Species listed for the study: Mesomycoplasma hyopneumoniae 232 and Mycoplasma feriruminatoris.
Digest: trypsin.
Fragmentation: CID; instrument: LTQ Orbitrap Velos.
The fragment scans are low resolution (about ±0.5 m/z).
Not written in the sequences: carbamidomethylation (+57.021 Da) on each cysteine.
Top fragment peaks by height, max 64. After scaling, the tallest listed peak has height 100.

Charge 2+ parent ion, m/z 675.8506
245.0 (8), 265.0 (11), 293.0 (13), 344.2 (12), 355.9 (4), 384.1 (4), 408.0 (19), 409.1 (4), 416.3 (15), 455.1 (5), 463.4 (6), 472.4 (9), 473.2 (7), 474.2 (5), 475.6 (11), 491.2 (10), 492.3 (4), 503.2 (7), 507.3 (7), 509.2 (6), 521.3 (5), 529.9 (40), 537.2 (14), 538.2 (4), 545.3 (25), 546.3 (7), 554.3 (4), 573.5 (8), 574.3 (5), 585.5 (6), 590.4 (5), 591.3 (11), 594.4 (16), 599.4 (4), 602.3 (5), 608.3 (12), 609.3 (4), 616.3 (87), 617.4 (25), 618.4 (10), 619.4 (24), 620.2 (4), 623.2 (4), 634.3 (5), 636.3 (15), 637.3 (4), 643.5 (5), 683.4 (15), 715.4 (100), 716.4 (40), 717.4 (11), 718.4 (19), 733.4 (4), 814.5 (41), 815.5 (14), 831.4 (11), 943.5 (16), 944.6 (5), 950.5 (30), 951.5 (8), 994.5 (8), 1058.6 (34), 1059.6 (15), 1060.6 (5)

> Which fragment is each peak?
265.0 -> a2, 293.0 -> b2, 408.0 -> b3, 409.1 -> b3 M+1, 416.3 -> y3, 472.4 -> y8 2+, 509.2 -> a4, 529.9 -> y9 2+, 537.2 -> b4, 538.2 -> b4 M+1, 545.3 -> y4, 546.3 -> y4 M+1, 594.4 -> y10 2+, 599.4 -> y5-NH3, 608.3 -> a5, 616.3 -> y5, 617.4 -> y5 M+1, 636.3 -> b5, 637.3 -> b5 M+1, 715.4 -> y6, 716.4 -> y6 M+1, 814.5 -> y7, 815.5 -> y7 M+1, 943.5 -> y8, 944.6 -> y8 M+1, 1058.6 -> y9, 1059.6 -> y9 M+1

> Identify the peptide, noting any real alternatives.
YEDEVVAELKR
Reliability: 99%
Alternatives: n/a

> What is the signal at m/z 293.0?
You are looking at b2 at m/z 293.0, which corresponds to the first 2 residues (YE), charge 1+.

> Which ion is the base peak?
The ion y6 gives the peak at m/z 715.4; it corresponds to the last 6 residues (VAELKR), charge 1+.